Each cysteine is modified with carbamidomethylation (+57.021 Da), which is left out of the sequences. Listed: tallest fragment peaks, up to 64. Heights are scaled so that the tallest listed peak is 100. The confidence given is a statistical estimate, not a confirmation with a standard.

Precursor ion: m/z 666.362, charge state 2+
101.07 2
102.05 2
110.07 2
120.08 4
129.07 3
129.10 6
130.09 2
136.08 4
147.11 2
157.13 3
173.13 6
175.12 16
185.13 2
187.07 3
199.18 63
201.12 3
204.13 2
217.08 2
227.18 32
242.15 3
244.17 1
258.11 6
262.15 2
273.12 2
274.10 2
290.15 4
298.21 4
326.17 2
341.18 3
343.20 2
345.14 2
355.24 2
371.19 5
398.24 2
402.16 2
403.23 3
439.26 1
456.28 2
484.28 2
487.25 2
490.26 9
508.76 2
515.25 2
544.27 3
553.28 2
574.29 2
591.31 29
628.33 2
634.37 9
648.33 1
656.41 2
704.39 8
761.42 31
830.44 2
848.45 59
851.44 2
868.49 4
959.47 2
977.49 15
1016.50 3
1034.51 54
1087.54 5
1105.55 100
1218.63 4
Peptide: LLAGESGITSIDR
Probability: 99%
Elemental formula: C56H98N16O21
Bonds covered: 12 of 12
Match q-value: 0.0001
From protein: 3-oxoacyl-[acyl-carrier-protein] synthase I, chloroplastic (KIW84_072307, A0A9D4VL38)
Protein positions: 101-113
Species: Pisum sativum
Observed mass: 1330.709 Da
Peak assignments: 101.07 int(AG-CO), 102.05 Imm-E, 129.07 int(AG), 157.13 int(LA-CO), 173.13 int(SI-CO), 175.12 y1, 185.13 int(LA), 187.07 int(GE), 199.18 a2, 201.12 int(SI), 217.08 int(ES), 227.18 b2, 242.15 int(LAG), 258.11 int(AGE), 273.12 y2-NH3, 274.10 int(GES), 290.15 y2, 298.21 b3, 345.14 int(AGES), 355.24 b4, 371.19 int(LAGE), 403.23 y3, 456.28 a5, 484.28 b5, 490.26 y4, 508.76 y10-H2O^2, 544.27 y11-H2O^2, 553.28 y11^2, 574.29 y5-NH3, 591.31 y5, 628.33 b7, 704.39 y6, 761.42 y7, 830.44 y8-H2O, 848.45 y8, 977.49 y9, 1016.50 y10-H2O, 1034.51 y10, 1087.54 y11-H2O, 1105.55 y11, 1218.63 y12

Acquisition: The sample originates from Lathyrus oleraceus. Recorded for this sample: material: chloroplast membrane fraction; extract: sucrose gradient membrane fraction, in-gel tryptic digest. Enzymatic digestion was performed using trypsin. Measurements were performed with Orbitrap Eclipse as the instrument.